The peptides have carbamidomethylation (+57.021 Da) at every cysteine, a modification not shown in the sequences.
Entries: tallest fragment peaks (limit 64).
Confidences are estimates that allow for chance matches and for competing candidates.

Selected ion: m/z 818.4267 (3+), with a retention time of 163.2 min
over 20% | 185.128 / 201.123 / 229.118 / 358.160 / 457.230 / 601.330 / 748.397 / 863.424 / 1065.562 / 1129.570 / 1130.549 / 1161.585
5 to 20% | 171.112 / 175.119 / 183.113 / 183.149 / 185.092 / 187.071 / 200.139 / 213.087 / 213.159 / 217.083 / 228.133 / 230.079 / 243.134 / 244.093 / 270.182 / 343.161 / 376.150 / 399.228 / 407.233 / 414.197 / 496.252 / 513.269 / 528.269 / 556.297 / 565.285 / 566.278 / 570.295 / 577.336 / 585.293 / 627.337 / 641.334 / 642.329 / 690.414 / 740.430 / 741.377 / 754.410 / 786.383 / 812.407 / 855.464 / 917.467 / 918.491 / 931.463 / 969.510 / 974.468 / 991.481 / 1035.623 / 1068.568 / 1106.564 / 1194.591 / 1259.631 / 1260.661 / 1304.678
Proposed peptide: DIEVVAINDLLEPDYLAYM[Oxidation]LK (0.90)
Mods: oxidation on M19
Formula: C112H177N23O36S
Calculated monoisotopic mass: 2452.2447 Da
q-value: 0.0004
Protein: Glyceraldehyde-3-phosphate dehydrogenase (cbbG2, Q1LJ24)
Position in protein: 27-47
Protein's organism: Cupriavidus metallidurans
Measured neutral mass: 2452.258 Da
Matched peaks: 201.123 = a2+ | 229.118 = b2+ | 358.160 = b3+ | 1129.570 = y9+ | 1065.562 = b10-NH3+ | 185.128 = int. AI | 457.230 = b4+ | 213.087 = int. PD | 343.161 = int. IND | 641.334 = y5+ | 627.337 = b6+ | 556.297 = b5+ | 570.295 = y4+ | 243.134 = int. IE | 754.410 = y6+ | 414.197 = int. AIND | 171.112 = int. VA | 577.336 = y5-CH4SO+ | 376.150 = int. PDY | 917.467 = y7+ | 185.092 = int. PD-CO | 407.233 = y3+ | 565.285 = y9++ | 230.079 = int. ND | 740.430 = b7+ | 228.133 = int. IN | 270.182 = int. VVA | 812.407 = p-H2O+++ | 690.414 = y6-CH4SO+ | 200.139 = int. IN-CO

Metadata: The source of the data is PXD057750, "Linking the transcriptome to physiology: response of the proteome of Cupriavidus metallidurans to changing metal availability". The sample comes from Cupriavidus metallidurans CH34. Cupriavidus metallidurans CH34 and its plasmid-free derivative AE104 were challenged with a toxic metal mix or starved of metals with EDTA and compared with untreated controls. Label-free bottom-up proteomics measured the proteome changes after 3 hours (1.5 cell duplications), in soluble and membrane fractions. Proteins were subjected to digestion with trypsin. The measurements used Orbitrap Exploris 480 as the mass spectrometer and HCD for fragmentation.